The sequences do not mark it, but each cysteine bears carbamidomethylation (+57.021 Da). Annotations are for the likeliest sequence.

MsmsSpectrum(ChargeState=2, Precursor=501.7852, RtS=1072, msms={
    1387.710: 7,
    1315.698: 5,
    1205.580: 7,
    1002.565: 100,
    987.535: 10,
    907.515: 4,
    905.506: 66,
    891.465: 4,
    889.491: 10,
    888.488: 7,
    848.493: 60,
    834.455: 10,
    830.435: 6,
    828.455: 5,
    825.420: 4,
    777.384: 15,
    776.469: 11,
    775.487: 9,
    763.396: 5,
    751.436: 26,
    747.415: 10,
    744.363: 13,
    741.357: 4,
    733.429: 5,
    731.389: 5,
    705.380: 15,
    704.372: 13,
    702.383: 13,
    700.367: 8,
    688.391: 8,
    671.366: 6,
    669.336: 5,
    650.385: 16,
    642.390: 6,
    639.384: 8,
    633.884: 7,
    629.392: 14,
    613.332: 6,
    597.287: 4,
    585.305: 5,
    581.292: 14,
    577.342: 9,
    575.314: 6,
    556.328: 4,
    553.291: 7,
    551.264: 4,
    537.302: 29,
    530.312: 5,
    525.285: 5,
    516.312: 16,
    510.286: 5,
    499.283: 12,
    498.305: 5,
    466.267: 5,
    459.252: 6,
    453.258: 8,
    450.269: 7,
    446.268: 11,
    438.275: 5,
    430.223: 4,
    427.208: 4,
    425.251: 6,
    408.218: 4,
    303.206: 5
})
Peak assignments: 303.206 -> y3 +VGK; 450.269 -> y4 +F; 537.302 -> y5 +S; 650.385 -> y6 +L; 751.436 -> y7 +T; 848.493 -> y8 +P; 905.506 -> y9 +G; 453.258 -> y9(2+); 466.267 -> b5; 553.291 -> b6 +S; 700.367 -> b7 +F; 733.429 -> y7-H2O; 888.488 -> y9-NH3; 1002.565 -> parent
Match: PGPTLSFVGK - 99%
Theoretical neutral mass: 1001.5546 Da
Error: +1.3 ppm
Share of listed intensity explained: 48%
Cleavages seen: 7 of 9
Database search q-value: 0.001
Neutral mass: 1001.556 Da
Peptide ends: one end was not made by the enzyme

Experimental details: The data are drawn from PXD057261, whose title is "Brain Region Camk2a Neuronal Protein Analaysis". The sample was sourced from Mus musculus. Experimental condition: extract: BONCAT-labelled protein enrichment (DBCO beads). Digestion of the proteins employed trypsin. For these measurements the instrument was timsTOF Pro.